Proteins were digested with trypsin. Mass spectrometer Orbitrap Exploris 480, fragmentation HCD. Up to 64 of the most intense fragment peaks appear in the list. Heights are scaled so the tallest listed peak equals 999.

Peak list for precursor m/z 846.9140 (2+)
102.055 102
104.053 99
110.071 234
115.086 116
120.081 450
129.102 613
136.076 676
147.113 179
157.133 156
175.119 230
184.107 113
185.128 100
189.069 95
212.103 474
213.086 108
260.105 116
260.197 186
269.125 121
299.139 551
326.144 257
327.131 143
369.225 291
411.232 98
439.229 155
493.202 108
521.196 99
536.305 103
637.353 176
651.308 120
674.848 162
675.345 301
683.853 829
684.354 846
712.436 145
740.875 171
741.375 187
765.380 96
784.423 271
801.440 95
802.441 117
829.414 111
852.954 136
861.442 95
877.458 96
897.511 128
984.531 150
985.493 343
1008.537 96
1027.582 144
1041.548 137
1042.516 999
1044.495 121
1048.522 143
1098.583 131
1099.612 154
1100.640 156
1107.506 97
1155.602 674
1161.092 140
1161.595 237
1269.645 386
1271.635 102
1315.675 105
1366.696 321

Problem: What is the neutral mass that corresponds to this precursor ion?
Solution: Multiplying (m/z − 1.00728) by 2 gives a neutral mass of 1691.813 Da.

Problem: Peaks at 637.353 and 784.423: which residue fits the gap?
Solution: Taking the difference yields 147.070, in agreement with phenylalanine (F), residue mass 147.068.

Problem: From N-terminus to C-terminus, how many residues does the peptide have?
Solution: 15 amino acid residues.

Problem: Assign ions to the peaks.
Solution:
y13++ M+1 684.35
y13++ 683.85
immonium Y 136.08
y11 1155.60
y1-H2O 129.10
a2 299.14
int. PN 212.10
immonium F 120.08
y12 1269.65
y13 1366.70
y13-NH3++ 675.35
y6 784.42
int. PNGG 326.14
y2 260.20
y1 147.11
y5 637.35
y13-H2O++ 674.85
y8 984.53
b2 327.13
y9 1041.55
y10 1098.58
y7 897.51
int. PNG 269.13
int. PN-CO 184.11
y4 536.31
immonium E 102.06
b4-NH3 521.20
y14++ 765.38

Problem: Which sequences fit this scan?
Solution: YYPNGGGSIFTFEIK
Conf.: secure